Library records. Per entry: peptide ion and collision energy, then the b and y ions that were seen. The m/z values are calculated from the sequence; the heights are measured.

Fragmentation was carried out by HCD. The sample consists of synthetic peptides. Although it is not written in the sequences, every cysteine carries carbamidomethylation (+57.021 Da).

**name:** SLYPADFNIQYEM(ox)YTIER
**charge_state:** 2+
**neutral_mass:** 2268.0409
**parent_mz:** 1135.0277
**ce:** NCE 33
m/z,height,ion
175.1190,81.8,y1
201.1234,81.2,b2
304.1616,34.0,y2
417.2456,30.2,y3
518.2933,50.7,y4
681.3566,35.4,y5
828.3920,26.5,y6
953.4380,27.5,y15^2+
957.4346,35.3,y7
1120.4979,100.0,y8
1248.5565,99.5,y9
1361.6406,29.9,y10
1475.6835,41.4,y11
1622.7520,26.2,y12
1905.8688,25.8,y15

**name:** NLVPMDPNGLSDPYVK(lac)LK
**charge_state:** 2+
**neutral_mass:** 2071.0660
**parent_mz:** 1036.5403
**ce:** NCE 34
m/z,height,ion
147.1128,8.8,y1
228.1343,64.4,b2
260.1969,6.4,y2
327.2027,41.9,b3
460.3130,24.2,y3
559.3813,8.7,y4
701.8824,7.8,y12^2+
819.4974,100.0,y6
873.4426,10.5,y15^2+
922.9767,4.4,y16^2+
934.5244,12.1,y7
1021.5565,25.4,y8
1134.6405,4.7,y9
1191.6620,13.1,y10
1305.7048,3.7,y11
1402.7577,43.7,y12
1517.7845,7.0,y13
1745.8778,18.8,y15

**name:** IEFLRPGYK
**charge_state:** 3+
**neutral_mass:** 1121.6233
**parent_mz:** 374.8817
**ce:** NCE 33
m/z,height,ion
147.1128,100.0,y1
243.1339,16.2,b2
310.1761,15.9,y2
367.1976,10.9,y3
440.7556,16.8,y7^2+
464.2504,62.5,y4
620.3515,44.2,y5
733.4355,78.2,y6
880.5040,13.6,y7

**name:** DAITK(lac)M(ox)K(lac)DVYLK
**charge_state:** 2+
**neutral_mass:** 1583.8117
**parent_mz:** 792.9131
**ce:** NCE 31
m/z,height,ion
147.1128,100.0,y1
187.0713,89.4,b2
260.1969,62.8,y2
300.1554,43.6,b3
423.2602,43.6,y3
522.3286,20.5,y4
592.8152,13.6,y8^2+
601.3192,3.8,b5
643.3391,2.0,y9^2+
699.8811,2.1,y10^2+
719.8604,1.7,b11^2+
748.3546,26.0,b6
837.4716,33.6,y6
948.4706,2.0,b7
984.5070,44.1,y7
1063.4976,0.8,b8
1162.5660,5.7,b9
1285.6708,36.5,y9
1398.7549,3.9,y10

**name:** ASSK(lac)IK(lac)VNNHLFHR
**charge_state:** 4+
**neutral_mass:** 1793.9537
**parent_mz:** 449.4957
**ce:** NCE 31
m/z,height,ion
159.0764,29.8,b2
175.1190,85.9,y1
280.1579,10.5,b5^2+
286.6688,3.5,y4^2+
312.1779,12.9,y2
355.1983,36.0,y5^2+
412.2197,21.7,y6^2+
412.8914,5.0,y9^3+
446.2245,9.7,b4
450.5861,21.6,y10^3+
459.2463,26.1,y3
469.2412,52.2,y7^2+
495.2683,3.7,b12^3+
517.2914,23.8,y11^3+
518.7754,87.3,y8^2+
546.3021,3.9,y12^3+
559.3086,31.4,b5
572.3303,49.2,y4
618.8334,100.0,y9^2+
675.3755,51.0,y10^2+
709.3893,16.7,y5
759.4247,15.4,b6
775.4335,2.2,y11^2+
823.4322,10.5,y6
862.4656,0.8,y13^2+
1036.5436,14.3,y8

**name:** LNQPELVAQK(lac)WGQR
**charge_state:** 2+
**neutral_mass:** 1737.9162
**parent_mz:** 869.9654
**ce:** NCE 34
m/z,height,ion
175.1190,12.8,y1
228.1343,23.0,b2
303.1775,1.8,y2
356.1928,15.4,b3
360.1990,12.4,y3
473.2487,1.5,y7^2+
546.2783,16.4,y4
582.2882,1.2,b5
692.3726,3.4,y11^2+
695.3723,2.6,b6
746.3944,13.0,y5
794.4407,1.8,b7
874.4530,15.7,y6
945.4901,65.5,y7
1044.5585,31.8,y8
1157.6426,20.4,y9
1286.6852,12.8,y10
1383.7379,100.0,y11
1511.7965,3.1,y12

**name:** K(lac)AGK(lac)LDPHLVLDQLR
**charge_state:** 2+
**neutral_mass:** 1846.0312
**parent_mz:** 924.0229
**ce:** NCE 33
m/z,height,ion
175.1190,12.4,y1
272.1605,12.8,b2
288.2030,4.1,y2
329.1819,20.8,b3
416.2616,23.9,y3
497.2956,4.2,y8^2+
529.2980,15.0,b4
531.2885,7.7,y4
545.8220,9.6,y9^2+
603.3355,0.8,y10^2+
642.3821,4.5,b5
644.3726,15.3,y5
659.8775,1.1,y11^2+
743.4410,18.3,y6
757.4091,12.6,b6
759.9355,1.9,y12^2+
788.4463,8.1,y13^2+
823.9648,2.9,y14^2+
856.5251,13.4,y7
991.5207,3.3,b8
993.5840,5.7,y8
1090.6367,100.0,y9
1104.6047,4.8,b9
1203.6732,3.0,b10
1205.6637,22.8,y10
1316.7572,1.2,b11
1318.7478,14.2,y11
1431.7842,3.3,b12
1518.8639,1.1,y12
1559.8428,1.4,b13
1575.8854,5.6,y13
1646.9225,1.4,y14

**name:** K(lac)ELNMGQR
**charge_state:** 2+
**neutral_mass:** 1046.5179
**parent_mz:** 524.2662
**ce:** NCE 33
m/z,height,ion
175.1190,10.6,y1
303.1775,5.8,y2
330.1660,28.9,b2
360.1990,18.4,y3
443.2500,10.3,b3
491.2395,16.8,y4
557.2930,2.4,b4
605.2824,40.6,y5
688.3334,1.5,b5
718.3665,100.0,y6
847.4091,47.1,y7